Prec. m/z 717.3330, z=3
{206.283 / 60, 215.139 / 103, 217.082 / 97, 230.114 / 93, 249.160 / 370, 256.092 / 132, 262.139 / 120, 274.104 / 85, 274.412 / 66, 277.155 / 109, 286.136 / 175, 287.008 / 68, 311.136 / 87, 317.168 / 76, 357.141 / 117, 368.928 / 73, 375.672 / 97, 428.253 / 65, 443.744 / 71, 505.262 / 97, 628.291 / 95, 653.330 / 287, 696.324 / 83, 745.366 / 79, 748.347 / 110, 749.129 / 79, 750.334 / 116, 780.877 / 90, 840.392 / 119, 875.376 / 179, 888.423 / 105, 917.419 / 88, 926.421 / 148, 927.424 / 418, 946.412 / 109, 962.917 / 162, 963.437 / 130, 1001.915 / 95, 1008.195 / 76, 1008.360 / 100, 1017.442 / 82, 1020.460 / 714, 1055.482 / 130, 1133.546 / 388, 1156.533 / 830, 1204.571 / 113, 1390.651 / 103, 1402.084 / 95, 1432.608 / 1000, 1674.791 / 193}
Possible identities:
1) TDGTTNAVDAALGNTNEKDDK: 0.99
Theoretical neutral mass: 2148.9771 Da
Error: +0.0 ppm
Protein match: DnaJ protein (DJP1, A6ZVS2)
Location: 141-161
Order not shown by the fragments: T1-D2, N14-T15, N16-E17, K18-D19, D20-K21
Annotated peaks:
m/z 262.139: y2+
m/z 505.262: y4+
m/z 748.347: y6+
m/z 963.437: y8+
m/z 1020.460: y9+
m/z 1133.546: y10+
m/z 1204.571: y11+
m/z 1390.651: y13+
m/z 745.366: y14++
m/z 780.877: y15++
m/z 1674.791: y16+
m/z 888.423: y17++
m/z 217.082: b2+
m/z 274.104: b3+
m/z 875.376: b9+
m/z 946.412: b10+
m/z 1017.442: b11+
m/z 256.092: b3-H2O+
m/z 357.141: b4-H2O+

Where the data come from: Sample: Saccharomyces cerevisiae. Strep-Tactin affinity pull-down eluates reduced (TCEP), alkylated (IAA), S-trap tryptic digestion, OASIS desalting; nano-LC C18 (50 cm) 90 min gradient, data-dependent HCD on Orbitrap Fusion Lumos. The protease used was trypsin. Recorded on Orbitrap Fusion Lumos. Multiply charged fragments may be listed at their singly charged m/z, since the data were charge-deconvoluted.